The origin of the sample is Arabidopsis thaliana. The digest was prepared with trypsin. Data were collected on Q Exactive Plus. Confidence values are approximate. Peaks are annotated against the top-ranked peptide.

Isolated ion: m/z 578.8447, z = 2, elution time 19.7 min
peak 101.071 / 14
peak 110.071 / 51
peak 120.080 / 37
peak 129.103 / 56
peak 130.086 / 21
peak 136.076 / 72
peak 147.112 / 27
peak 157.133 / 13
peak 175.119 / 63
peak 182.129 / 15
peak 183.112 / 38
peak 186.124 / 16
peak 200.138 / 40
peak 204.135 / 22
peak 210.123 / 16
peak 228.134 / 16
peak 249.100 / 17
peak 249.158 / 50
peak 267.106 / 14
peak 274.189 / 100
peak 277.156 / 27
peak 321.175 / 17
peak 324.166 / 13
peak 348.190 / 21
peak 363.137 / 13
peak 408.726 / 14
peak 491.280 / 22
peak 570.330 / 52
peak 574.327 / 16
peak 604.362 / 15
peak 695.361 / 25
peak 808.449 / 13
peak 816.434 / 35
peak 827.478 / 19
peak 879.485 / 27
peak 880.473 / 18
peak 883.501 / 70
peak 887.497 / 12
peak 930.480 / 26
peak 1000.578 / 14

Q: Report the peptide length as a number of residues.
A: 11 residues long.

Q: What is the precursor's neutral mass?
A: 1155.675 Da, the result of (m/z minus 1.00728) times 2.

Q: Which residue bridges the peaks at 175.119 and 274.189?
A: The residue mass of valine (V) is 99.068, which matches the gap of 99.070.

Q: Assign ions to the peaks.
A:
* 274.189 = y2
* 883.501 = b9
* 175.119 = y1
* 570.330 = b6
* 277.156 = b6-NH3^2
* 1000.578 = y10
* 887.497 = y9

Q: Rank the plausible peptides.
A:
#1 RIGAATALEVR 0.99

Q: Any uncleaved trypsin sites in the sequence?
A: Cleavage was missed after R1, for a total of 1.

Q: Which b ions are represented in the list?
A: b6 and b9.